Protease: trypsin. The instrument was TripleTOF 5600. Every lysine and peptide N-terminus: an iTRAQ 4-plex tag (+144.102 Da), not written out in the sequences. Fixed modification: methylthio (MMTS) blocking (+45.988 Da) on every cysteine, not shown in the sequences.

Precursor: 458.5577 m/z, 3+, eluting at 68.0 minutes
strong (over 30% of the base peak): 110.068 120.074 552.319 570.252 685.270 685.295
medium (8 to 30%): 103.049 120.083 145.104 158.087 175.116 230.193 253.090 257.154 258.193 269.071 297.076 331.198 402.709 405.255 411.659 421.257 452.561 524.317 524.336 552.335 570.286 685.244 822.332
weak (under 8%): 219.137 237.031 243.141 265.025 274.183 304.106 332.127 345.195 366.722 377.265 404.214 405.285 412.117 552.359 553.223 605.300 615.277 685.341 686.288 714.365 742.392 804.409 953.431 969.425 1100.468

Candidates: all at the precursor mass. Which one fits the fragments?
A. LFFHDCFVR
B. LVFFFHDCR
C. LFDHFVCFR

A fits best. Matched b and y ions by option: 15 for A, 2 for B and 7 for C.

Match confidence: confident
Ions assigned:
mz,ion
110.068,immonium H
570.252,y4
685.270,y5
524.336,a3
258.193,b1
402.709,b5 2+
120.083,immonium F
421.257,y3
405.255,b2
552.335,b3
822.332,y6
257.154,y2-NH3
175.116,y1
230.193,a1
452.561,precursor-H2O 3+
274.183,y2
345.195,b4 2+
953.431,b6
377.265,a2
804.409,b5
1100.468,b7
553.223,y4-NH3
969.425,y7